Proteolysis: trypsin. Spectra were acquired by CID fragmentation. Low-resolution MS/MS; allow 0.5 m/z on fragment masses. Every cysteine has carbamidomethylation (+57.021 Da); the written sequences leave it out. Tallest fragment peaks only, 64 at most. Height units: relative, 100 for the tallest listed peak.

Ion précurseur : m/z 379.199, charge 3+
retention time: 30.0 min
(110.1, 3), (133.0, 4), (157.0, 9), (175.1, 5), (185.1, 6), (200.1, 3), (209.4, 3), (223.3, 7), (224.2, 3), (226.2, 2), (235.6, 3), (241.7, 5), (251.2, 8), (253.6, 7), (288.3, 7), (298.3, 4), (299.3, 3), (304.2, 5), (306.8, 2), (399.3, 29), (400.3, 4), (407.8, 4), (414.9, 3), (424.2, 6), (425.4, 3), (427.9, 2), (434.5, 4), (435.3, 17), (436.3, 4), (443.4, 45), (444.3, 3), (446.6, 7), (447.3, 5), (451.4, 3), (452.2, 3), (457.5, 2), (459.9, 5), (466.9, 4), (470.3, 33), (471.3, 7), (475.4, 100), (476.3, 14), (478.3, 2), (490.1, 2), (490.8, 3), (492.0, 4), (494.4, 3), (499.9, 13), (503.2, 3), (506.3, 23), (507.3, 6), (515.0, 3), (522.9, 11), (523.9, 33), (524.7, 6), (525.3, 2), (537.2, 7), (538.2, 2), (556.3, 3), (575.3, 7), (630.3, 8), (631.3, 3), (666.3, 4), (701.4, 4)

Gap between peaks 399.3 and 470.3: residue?
Taking the difference yields 71.0, in agreement with alanine (A), residue mass 71.0.

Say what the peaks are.
175.1 -> y1 +R | 399.3 -> y3 +SH | 470.3 -> y4 +A | 630.3 -> y5 +C | 443.4 -> y8++ +ALA | 499.9 -> y9++ +I | 251.2 -> b2 +HI | 435.3 -> b4 +AL | 506.3 -> b5 +A | 666.3 -> b6 +C | 452.2 -> y4-H2O | 304.2 -> b3-H2O | 157.0 -> y2++ or y1-H2O | 400.3 -> y3 isotope | 436.3 -> b4 isotope | 471.3 -> y4 isotope | 507.3 -> b5 isotope | 631.3 -> y5 isotope

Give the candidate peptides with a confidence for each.
  HIALACASHR 0.99

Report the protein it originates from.
Asparaginase (B9G79_06840, A0A1Z3N788, Bdellovibrio bacteriovorus), residues 74 to 83 (other genes whose proteins hold it: 1).

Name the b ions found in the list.
b2, b4, b5 and b6.

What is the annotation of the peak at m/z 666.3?
m/z 666.3 is assigned as b6, that is, the first 6 residues (HIALAC), charge 1+.